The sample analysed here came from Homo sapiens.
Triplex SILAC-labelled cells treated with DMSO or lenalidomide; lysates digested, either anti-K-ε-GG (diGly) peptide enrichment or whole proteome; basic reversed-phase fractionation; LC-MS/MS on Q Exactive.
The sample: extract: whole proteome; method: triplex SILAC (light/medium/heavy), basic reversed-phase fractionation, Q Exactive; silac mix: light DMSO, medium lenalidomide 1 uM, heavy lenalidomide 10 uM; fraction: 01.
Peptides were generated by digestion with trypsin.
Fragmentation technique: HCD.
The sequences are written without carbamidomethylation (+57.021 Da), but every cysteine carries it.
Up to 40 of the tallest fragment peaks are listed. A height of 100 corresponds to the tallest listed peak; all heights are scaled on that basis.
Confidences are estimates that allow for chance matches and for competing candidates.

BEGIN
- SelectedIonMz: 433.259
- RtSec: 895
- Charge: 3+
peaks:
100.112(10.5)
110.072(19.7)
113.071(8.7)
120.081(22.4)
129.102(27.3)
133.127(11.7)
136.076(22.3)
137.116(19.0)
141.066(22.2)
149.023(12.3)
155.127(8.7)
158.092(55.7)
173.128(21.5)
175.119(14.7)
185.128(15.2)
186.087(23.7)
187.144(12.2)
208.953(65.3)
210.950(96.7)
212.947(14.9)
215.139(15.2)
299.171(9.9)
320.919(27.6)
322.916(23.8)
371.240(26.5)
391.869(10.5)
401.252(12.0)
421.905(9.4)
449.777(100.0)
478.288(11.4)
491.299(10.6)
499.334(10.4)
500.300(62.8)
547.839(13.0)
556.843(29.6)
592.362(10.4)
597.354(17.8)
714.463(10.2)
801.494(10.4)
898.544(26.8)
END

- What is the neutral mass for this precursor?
  1296.755 Da, i.e. (m/z − 1.00728) × 3.

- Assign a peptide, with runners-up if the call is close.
  NALTPSSKKPVR (confidence 99%)

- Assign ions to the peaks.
  158.092: a2 | 175.119: y1 | 185.128: int AL | 186.087: b2 | 187.144: int LT-CO | 215.139: int LT | 299.171: b3 | 371.240: y3 | 401.252: y7^2+ | 449.777: y8^2+ | 491.299: y9-H2O^2+ | 499.334: y4 | 500.300: y9^2+ | 547.839: y10-H2O^2+ | 556.843: y10^2+ | 592.362: y11^2+ | 714.463: y6 | 801.494: y7 | 898.544: y8

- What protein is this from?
  Early endosome antigen 1 (EEA1, Q15075), residues 1389 to 1400.